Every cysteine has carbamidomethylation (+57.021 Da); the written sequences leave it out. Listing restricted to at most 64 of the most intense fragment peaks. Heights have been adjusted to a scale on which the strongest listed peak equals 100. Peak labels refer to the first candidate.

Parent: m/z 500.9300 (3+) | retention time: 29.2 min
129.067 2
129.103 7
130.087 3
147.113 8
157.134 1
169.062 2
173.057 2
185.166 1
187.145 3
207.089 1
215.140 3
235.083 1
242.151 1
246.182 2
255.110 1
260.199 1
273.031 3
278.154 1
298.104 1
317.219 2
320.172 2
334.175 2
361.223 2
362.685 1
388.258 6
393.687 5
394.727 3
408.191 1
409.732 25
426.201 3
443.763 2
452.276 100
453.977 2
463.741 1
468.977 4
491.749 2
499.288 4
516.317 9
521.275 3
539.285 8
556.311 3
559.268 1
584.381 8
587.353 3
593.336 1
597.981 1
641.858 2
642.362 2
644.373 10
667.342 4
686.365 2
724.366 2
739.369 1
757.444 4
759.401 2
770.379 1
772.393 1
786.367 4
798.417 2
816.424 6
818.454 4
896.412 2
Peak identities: [(129.10, "y1-H2O"), (130.09, "y1-NH3"), (147.11, "y1"), (169.06, "b2-H2O"), (242.15, "int AAV"), (246.18, "y2"), (298.10, "b3-H2O"), (317.22, "y3"), (334.18, "b6-H2O++"), (362.69, "b7-H2O++"), (388.26, "y4"), (426.20, "b4-H2O"), (463.74, "y10-H2O++"), (499.29, "y5-NH3"), (516.32, "y5"), (539.29, "b5-H2O"), (587.35, "y6"), (593.34, "y12++"), (644.37, "y7"), (667.34, "b6-H2O"), (686.37, "y14++"), (724.37, "b7-H2O"), (759.40, "y8"), (798.42, "y9-H2O"), (816.42, "y9"), (896.41, "b9-H2O")]
Likeliest peptide: EGEKIQGDGAQAAVK 99%
Modified residues: none
Molecular formula: C62H105N19O24
Monoisotopic mass: 1499.7580 Da
Matched intensity: 31%
Bonds covered: 11 of 14
Organism: Homo sapiens

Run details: The sample was sourced from Homo sapiens. Fragmentation technique: HCD.